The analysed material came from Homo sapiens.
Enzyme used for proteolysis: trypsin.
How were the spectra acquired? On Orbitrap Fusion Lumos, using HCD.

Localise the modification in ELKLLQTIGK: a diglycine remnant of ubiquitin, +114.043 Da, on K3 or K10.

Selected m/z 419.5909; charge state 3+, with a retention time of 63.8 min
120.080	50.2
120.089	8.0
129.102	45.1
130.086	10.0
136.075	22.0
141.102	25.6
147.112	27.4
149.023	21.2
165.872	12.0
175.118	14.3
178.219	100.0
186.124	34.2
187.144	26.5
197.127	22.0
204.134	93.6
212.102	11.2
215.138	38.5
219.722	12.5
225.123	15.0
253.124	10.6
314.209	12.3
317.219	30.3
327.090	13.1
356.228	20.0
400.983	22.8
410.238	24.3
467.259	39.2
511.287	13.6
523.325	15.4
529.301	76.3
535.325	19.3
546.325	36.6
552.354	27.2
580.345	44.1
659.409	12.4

The modification is assigned to K3: ELK(+114.04)LLQTIGK. On the basis of y2 at 204.134, y3 at 317.219 and y5 at 546.325, the site that fits is K3, not K10.

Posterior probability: 99%
Peak assignments: 129.102 [y1-H2O], 130.086 [y1-NH3], 147.112 [y1], 186.124 [y2-H2O], 204.134 [y2], 215.138 [a2], 225.123 [b2-H2O], 317.219 [y3], 356.228 [b5++], 467.259 [b3-H2O], 529.301 [y5-NH3], 546.325 [y5], 580.345 [b4-H2O], 659.409 [y6]